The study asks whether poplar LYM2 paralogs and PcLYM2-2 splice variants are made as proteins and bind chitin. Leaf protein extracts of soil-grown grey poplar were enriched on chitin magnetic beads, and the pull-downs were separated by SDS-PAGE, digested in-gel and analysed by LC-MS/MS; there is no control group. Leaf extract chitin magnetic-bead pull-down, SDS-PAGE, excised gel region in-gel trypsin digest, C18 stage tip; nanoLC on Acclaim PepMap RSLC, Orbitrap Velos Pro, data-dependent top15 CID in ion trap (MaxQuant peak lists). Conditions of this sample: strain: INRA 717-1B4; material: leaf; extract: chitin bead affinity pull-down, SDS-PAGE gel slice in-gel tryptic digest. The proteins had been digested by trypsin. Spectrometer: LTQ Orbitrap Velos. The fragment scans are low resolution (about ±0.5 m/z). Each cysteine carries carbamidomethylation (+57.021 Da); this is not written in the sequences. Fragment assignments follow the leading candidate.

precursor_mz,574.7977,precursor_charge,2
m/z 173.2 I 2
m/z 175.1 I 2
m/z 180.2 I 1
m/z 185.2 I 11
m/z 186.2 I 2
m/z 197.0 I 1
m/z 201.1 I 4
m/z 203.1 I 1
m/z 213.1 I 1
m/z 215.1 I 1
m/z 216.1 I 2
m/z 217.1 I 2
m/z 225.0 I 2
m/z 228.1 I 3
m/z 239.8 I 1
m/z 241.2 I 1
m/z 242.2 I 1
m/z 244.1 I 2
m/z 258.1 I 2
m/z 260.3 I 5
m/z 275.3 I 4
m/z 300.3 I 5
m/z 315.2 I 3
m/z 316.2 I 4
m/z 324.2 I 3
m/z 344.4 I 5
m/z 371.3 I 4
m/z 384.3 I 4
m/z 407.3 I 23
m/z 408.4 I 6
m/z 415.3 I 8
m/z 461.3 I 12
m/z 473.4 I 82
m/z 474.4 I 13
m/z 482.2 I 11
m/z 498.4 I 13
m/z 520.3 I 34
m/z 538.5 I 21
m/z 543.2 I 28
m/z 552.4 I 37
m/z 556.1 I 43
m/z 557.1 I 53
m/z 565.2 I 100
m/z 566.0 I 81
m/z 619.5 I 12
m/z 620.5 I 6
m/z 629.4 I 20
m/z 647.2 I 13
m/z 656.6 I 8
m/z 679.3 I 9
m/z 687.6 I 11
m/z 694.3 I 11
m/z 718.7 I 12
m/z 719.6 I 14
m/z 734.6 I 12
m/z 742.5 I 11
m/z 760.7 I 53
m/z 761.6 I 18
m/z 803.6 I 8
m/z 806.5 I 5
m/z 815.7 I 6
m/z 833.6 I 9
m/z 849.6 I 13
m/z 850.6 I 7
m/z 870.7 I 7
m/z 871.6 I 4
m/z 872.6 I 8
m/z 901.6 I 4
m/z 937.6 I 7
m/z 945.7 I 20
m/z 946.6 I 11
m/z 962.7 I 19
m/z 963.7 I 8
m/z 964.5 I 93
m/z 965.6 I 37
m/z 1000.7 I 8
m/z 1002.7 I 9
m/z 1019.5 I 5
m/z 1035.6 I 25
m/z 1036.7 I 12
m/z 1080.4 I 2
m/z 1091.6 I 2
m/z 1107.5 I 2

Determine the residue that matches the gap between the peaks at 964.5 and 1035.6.
Measured gap 71.1 versus residue mass 71.0: a match to alanine (A).

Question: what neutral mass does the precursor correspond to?
It is 1147.581 Da, since (m/z − 1.00728) × 2 gives that value.

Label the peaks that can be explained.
{"260.3": "y2", "407.3": "y3", "520.3": "y4", "619.5": "y5", "734.6": "y6", "849.6": "y7", "964.5": "y8", "1035.6": "y9", "185.2": "b2", "300.3": "b3", "415.3": "b4", "629.4": "b6", "742.5": "b7", "1002.7": "b9", "408.4": "y3 isotope", "620.5": "y5 isotope", "850.6": "y7 isotope", "965.6": "y8 isotope", "1036.7": "y9 isotope"}

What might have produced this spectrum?
IADDDVIM(ox)IK (prob. 99%)

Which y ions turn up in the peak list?
y2, y3, y4, y5, y6, y7, y8 and y9.